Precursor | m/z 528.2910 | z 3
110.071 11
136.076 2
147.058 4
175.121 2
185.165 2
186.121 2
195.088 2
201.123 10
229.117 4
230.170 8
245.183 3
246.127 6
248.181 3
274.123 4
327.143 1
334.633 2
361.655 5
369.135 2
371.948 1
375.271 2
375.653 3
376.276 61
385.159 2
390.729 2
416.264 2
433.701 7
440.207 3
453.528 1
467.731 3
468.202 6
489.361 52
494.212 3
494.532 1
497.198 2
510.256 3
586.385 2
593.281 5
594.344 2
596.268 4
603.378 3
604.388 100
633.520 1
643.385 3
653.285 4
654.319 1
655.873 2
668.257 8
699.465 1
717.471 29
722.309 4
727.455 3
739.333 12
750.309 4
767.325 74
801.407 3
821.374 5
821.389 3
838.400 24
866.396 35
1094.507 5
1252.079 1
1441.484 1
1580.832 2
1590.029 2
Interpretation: VC(pam)GHQGNVLDIK(tmt) (very strong)
PTMs: propionamide on C2 and a TMT 6/10/11-plex tag on K12; Precursor mass error: +0.7 ppm; Explained intensity: 82%; Backbone bonds with an ion: 9 of 11; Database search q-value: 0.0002; Protein's organism: Mus musculus; Neutral mass: 1581.851 Da
Peaks accounted for: immonium H 110.071; int. GH 195.088; int. LD-CO 201.123; int. LD 229.117; intact tag 230.170; y2++ 245.183; a2 246.127; b2 274.123; b6++ 327.143; int. C(pam)GH 369.135; b7-NH3++ 375.653; y1 376.276; b8++ 433.701; a4 440.207; b4 468.202; y2 489.361; b5 596.268; y3 604.388; b6 653.285; y4-H2O 699.465; y4 717.471; a7 739.333; b7 767.325; a8 838.400; b8 866.396; b10 1094.507

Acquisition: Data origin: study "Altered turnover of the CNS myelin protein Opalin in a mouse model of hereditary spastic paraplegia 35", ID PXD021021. Species sampled: Mus musculus. Experimental condition: material: brain myelin; mixed conditions: wild type and FA2H knockout at 6, 13 and 17 months. The peptides come from proteins digested with trypsin. Tandem mass spectra were obtained on LTQ Orbitrap Velos. Fragment m/z values are singly charged equivalents where a charge could be assigned, and as recorded otherwise.